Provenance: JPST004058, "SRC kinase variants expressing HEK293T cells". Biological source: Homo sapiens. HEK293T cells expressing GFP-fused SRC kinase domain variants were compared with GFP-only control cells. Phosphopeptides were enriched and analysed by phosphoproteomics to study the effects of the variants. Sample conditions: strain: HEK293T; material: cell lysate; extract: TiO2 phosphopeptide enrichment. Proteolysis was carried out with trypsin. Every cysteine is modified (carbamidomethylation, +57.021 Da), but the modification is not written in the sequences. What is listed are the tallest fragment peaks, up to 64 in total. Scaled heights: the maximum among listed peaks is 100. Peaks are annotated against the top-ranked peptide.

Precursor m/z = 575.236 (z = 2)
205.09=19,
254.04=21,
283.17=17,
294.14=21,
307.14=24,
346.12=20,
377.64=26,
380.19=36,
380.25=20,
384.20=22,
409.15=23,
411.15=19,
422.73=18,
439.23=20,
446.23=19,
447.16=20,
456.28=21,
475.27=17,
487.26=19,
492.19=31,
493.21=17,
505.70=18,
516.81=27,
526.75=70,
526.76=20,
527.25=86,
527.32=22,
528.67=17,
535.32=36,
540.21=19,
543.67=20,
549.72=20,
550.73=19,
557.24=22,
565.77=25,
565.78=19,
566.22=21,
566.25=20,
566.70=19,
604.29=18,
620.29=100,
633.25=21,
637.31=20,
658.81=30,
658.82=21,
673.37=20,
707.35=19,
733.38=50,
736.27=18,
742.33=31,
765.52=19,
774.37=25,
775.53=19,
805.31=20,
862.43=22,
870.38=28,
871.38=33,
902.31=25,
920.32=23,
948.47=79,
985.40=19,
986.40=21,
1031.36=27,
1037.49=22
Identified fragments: 307.14 = y2; 566.22 = parent-H2O^2
Possible sequences:
1. AEYNLT(ph)ACK, uncertain
2. AEY(ph)NLTACK, outside chance
Too few site-determining ions to place the modification firmly.
Neutral mass: 1148.457 Da